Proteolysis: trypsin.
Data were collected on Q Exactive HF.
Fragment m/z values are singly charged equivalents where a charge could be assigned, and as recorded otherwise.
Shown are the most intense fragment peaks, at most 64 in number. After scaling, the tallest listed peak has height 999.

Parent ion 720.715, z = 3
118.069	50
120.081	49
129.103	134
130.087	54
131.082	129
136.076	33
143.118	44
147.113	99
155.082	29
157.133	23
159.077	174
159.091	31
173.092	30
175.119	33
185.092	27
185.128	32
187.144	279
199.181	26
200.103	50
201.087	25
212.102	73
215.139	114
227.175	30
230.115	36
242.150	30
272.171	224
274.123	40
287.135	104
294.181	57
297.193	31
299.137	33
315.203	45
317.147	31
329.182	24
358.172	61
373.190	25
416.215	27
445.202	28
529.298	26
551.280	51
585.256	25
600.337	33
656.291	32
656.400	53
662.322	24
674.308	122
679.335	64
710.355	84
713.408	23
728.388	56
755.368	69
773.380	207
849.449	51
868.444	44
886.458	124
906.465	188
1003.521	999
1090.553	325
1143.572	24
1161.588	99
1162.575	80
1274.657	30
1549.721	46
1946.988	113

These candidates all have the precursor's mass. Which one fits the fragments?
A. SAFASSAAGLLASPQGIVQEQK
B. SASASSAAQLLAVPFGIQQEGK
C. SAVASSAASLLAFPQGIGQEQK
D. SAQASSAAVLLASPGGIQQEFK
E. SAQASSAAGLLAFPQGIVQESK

The answer is D.

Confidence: 99%
Labelled peaks:
mz,ion
1003.52,y9
1090.55,y10
773.38,b9
906.47,y8
159.08,b2
129.10,y1-H2O
131.08,a2
886.46,b10
674.31,b8
287.14,b3
147.11,y1
1161.59,y11
212.10,internal PGG
755.37,b9-H2O
679.34,y5
358.17,b4
294.18,y2
130.09,y1-NH3
551.28,y4
849.45,y7
200.10,internal AQ
120.08,imm F
868.44,b10-H2O
230.12,internal SAA
299.14,internal SPGG
185.13,internal LA
656.29,b8-H2O
317.15,internal ASSA
242.15,internal IQ
227.18,internal LL
1274.66,y12
155.08,internal PG
445.20,b5
185.09,internal SP
416.22,y7-H2O^2+
199.18,internal LL-CO
585.26,b7-H2O
662.32,y5-NH3
329.18,internal SAAV
1143.57,y11-H2O
157.13,internal LA-CO